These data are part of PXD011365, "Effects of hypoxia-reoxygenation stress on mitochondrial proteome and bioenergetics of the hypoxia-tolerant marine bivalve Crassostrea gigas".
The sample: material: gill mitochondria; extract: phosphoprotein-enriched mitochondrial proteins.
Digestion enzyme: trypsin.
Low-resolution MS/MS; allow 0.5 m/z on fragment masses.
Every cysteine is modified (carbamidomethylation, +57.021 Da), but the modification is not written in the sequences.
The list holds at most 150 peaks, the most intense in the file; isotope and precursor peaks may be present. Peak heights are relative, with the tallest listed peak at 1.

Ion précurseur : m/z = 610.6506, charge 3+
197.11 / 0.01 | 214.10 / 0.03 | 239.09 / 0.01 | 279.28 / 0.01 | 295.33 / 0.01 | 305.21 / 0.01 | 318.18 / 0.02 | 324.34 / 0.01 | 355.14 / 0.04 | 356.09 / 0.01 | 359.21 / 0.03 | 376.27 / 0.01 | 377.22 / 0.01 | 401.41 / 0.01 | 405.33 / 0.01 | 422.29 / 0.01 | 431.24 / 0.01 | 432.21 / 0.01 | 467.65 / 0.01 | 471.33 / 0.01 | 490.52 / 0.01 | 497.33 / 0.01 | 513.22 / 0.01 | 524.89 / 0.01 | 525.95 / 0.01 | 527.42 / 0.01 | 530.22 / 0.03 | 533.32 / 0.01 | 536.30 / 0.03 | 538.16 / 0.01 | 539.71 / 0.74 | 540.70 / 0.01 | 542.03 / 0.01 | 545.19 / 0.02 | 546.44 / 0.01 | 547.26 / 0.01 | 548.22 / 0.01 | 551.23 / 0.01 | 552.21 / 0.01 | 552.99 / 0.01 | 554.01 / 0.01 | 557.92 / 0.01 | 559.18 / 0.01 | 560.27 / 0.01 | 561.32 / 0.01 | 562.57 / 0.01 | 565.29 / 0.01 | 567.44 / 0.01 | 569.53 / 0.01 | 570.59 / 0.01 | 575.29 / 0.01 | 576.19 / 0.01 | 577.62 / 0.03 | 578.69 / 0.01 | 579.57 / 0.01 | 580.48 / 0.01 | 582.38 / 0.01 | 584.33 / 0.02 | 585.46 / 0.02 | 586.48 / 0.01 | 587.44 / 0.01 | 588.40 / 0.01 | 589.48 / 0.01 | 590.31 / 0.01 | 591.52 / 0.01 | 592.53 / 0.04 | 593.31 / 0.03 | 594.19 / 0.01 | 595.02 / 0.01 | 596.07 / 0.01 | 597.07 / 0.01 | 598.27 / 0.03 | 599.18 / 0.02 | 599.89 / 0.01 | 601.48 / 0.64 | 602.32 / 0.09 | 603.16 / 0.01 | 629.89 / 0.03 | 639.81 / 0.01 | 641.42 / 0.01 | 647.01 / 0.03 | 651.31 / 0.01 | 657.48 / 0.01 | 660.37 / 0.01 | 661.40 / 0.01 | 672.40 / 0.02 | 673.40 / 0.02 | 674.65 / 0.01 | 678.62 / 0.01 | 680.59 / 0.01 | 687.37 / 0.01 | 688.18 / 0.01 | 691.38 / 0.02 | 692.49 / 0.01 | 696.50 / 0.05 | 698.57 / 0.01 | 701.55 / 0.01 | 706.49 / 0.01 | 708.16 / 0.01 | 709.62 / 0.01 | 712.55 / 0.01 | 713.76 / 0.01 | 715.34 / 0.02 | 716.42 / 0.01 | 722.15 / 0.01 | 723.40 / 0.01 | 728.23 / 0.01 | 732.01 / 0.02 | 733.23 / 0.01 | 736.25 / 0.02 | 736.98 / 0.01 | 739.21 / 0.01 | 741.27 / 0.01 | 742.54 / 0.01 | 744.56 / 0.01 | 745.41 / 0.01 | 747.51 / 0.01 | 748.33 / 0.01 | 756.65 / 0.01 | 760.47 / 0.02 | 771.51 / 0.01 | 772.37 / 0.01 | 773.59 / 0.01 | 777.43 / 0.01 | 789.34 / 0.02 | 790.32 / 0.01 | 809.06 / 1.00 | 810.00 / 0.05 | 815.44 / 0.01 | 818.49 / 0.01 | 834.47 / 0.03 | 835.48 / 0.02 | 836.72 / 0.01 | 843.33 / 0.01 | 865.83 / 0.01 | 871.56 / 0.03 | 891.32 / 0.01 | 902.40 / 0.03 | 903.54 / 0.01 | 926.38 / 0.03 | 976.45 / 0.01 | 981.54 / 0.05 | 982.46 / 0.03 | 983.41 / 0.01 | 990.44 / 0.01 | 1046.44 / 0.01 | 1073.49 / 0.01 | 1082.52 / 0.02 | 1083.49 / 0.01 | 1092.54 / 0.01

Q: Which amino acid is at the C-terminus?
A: Lysine [K].

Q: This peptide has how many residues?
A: The peptide is 18 residues long.

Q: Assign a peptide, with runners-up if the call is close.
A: VNPGAVEALAVHPTDPDK - 0.99

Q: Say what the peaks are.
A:
809.06: y16²⁺
539.71: y16³⁺
696.50: y13²⁺
214.10: b2
647.01: y12²⁺
359.21: y3
672.40: y6
760.47: y15²⁺
732.01: y14²⁺

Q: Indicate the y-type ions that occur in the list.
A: y3, y6, y12, y13, y14, y15 and y16.

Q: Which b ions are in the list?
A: b2.